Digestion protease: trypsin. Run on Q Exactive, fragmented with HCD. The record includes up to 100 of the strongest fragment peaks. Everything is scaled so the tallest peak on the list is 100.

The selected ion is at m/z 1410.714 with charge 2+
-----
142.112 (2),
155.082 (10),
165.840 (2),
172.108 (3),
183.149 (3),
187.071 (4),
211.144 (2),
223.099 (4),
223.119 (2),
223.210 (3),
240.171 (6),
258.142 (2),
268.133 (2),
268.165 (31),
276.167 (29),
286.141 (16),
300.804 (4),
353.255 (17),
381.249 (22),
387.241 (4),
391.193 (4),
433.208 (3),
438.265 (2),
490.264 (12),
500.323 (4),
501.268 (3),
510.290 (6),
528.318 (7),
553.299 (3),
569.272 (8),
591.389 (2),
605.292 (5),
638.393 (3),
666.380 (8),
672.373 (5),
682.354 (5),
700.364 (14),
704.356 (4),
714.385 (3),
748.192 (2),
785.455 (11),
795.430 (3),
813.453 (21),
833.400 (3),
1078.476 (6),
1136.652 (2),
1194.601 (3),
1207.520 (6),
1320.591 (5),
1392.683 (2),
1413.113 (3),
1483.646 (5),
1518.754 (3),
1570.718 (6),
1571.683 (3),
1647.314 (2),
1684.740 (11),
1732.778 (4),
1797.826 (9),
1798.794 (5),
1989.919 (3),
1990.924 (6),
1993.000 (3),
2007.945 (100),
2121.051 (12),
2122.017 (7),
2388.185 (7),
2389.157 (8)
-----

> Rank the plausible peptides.
EGVFPGLIPILNSYLENMEVDVDTR
ID confidence: high, 99%
Close rivals: -

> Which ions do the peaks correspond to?
2007.945 y(17), 268.165 int. PGL, 276.167 y(2), 381.249 int. PGLI, 813.453 b(8), 286.141 b(3), 700.364 b(7), 490.264 y(4), 2121.051 y(18), 1684.740 y(14), 785.455 a(8), 155.082 int. PG, 1797.826 y(15), 569.272 b(6)-H2O, 2388.185 y(21), 1078.476 y(9), 1990.924 y(17)-NH3, 1570.718 y(13), 1207.520 y(10), 1320.591 y(11), 672.373 a(7), 682.354 b(7)-H2O, 1483.646 y(12), 605.292 y(5), 391.193 y(3), 704.356 y(6), 187.071 b(2), 833.400 y(7), 433.208 b(4), 795.430 b(8)-H2O, 1194.601 y(21)++, 1989.919 y(17)-H2O, 183.149 int. IP-CO, 258.142 a(3), 211.144 int. IP, 1136.652 b(11), 268.133 b(3)-H2O, 591.389 int. PGLIPI

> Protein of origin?
Glutamate--cysteine ligase catalytic subunit (Gclc, P19468), residues 528 to 552.

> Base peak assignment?
m/z 2007.945 corresponds to y(17), i.e. the last 17 residues (PILNSYLENMEVDVDTR), charge 1+.

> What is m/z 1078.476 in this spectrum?
You are looking at y(9) at m/z 1078.476, which corresponds to the last 9 residues (NMEVDVDTR), charge 1+.

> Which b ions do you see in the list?
b2, b3, b4, b7, b8 and b11.